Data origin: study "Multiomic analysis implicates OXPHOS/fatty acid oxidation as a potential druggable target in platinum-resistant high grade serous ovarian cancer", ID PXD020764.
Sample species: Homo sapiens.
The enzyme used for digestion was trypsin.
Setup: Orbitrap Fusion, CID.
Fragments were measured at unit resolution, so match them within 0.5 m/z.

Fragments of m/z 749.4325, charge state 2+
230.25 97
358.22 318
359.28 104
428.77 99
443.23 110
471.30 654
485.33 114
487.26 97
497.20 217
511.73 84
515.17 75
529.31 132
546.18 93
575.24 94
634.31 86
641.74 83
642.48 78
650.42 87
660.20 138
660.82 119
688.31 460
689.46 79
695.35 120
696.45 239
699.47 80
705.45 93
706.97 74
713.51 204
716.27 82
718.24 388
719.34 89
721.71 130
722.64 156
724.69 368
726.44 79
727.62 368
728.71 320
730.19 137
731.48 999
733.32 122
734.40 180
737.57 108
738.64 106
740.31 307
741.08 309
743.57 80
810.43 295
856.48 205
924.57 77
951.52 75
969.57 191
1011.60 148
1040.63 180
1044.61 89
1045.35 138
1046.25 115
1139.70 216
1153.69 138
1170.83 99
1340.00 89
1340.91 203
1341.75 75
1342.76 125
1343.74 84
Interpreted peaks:
y4: 529.31
y5 +L: 642.48
y6 +A: 713.51
y7 +P: 810.43
y8 +N: 924.57
y9 +S: 1011.60
y10 +Q: 1139.70
b1 +[+229.1629]-E: 359.28
b2 +Q: 487.26
b4 +SN: 688.31
b6 +PA: 856.48
b7 +L: 969.57
b8 +A: 1040.63
b9 +I: 1153.69
y6-NH3: 696.45
b7-H2O: 951.52
p-H2O²⁺: 740.31
b4 isotope: 689.46
Ranking:
  [+229.1629]-EQSNPALAIK[+42.0106]R (99%)
Modified residues: a TMT 6/10/11-plex tag on the N-terminus and acetylation on K10; Calculated mass: 1496.8514 Da; Mass error: -0.6 ppm; Share of listed intensity explained: 29%; Backbone bonds with an ion: 9 of 10; Protein match: Cyclin-dependent kinase 7 (CDK7, P50613); Residues: 319-329; Protein's organism: Homo sapiens; Observed mass: 1496.850 Da